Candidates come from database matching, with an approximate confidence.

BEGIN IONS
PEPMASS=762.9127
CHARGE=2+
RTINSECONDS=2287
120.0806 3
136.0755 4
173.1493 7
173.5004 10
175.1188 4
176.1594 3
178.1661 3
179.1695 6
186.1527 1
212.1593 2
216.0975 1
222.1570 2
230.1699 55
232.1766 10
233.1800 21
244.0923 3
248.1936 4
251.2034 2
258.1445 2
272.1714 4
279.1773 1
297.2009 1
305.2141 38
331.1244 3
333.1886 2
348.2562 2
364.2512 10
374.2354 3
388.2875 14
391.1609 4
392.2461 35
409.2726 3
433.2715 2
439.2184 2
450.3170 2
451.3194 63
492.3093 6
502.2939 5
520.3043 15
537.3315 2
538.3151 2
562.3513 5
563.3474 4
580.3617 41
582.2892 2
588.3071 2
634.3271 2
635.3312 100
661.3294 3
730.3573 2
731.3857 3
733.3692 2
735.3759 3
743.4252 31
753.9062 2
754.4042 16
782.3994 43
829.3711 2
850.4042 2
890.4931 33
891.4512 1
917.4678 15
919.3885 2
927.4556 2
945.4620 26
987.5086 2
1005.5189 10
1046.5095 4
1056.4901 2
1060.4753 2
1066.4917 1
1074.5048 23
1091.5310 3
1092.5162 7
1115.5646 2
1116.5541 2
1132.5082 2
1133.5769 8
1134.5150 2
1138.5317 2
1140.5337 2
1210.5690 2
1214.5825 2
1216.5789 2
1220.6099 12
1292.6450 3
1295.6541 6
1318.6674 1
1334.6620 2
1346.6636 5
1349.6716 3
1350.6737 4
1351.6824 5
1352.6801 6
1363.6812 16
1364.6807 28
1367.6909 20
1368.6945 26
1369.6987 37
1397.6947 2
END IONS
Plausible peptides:
  (+304.21)-SQDFYEK(+304.21), confident
PTMs: a TMTpro tag on the N-terminus and a TMTpro tag on K7 | Elemental formula: C57[13C]14H107N11[15N]4O21 | Monoisotopic mass: 1523.8117 Da | Matched intensity: 58% | Bonds covered: 6 of 6 | Protein: RGD1560158 (Predicted), isoform CRA_b (Ndufaf2, A6I5J8) | Species: Rattus norvegicus
Peak annotations: {"451.3194": "y1", "580.3617": "y2", "743.4252": "y3", "890.4931": "y4", "1005.5189": "y5", "1133.5769": "y6", "392.2461": "b1", "520.3043": "b2", "635.3312": "b3", "782.3994": "b4", "945.4620": "b5", "1074.5048": "b6", "562.3513": "y2-H2O", "987.5086": "y5-H2O", "1115.5646": "y6-H2O", "1116.5541": "y6-NH3", "502.2939": "b2-H2O", "927.4556": "b5-H2O", "1056.4901": "b6-H2O", "364.2512": "a1", "492.3093": "a2", "917.4678": "a5", "1046.5095": "a6", "753.9062": "p-H2O^2", "754.4042": "p-NH3^2", "216.0975": "internal-QD-CO", "244.0923": "internal-QD", "391.1609": "internal-QDF", "120.0806": "immonium F", "136.0755": "immonium Y", "305.2141": "tag ion"}

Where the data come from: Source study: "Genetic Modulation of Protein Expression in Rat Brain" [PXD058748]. Derived from Rattus norvegicus. The sample: material: whole brain. Proteins were proteolysed with trypsin. Note that the data were acquired on Orbitrap Fusion with HCD fragmentation.